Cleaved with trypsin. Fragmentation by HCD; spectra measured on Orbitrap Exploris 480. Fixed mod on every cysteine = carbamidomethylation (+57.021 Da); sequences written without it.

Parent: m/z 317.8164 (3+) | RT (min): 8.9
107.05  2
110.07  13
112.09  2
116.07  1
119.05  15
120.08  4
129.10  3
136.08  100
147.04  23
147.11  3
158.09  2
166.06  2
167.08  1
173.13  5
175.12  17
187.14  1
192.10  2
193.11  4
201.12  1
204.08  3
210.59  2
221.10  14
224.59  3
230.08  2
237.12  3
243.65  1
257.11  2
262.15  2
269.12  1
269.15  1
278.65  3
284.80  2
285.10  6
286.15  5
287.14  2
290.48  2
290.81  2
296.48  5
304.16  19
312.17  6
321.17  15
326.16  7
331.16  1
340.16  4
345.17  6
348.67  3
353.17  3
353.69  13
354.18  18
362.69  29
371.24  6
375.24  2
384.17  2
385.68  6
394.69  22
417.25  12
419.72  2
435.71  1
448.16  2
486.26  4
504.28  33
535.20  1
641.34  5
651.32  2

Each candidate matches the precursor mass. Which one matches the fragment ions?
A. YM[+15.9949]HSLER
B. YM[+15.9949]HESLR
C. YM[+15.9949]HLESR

A, that is, YM[+15.9949]HSLER. b and y ions matched in the spectrum: 10 for A, 8 for B and 8 for C.

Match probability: 99%
Interpreted peaks: imm H = 110.07 | imm R-NH3 = 112.09 | imm Y = 136.08 | y1-NH3 = 158.09 | SL-CO internal = 173.13 | y1 = 175.12 | SL internal = 201.12 | b3²⁺ = 224.59 | M[+15.9949]H-CO internal = 257.11 | M[+15.9949]H internal = 285.10 | y2-H2O = 286.15 | y2-NH3 = 287.14 | precursor-CH4SO³⁺ = 296.48 | y2 = 304.16 | y5-H2O²⁺ = 312.17 | y5²⁺ = 321.17 | y6-CH4SO²⁺ = 362.69 | b3-CH4SO = 384.17 | y6-H2O²⁺ = 385.68 | y6²⁺ = 394.69 | y3 = 417.25 | b3 = 448.16 | y4 = 504.28 | b4 = 535.20 | y5 = 641.34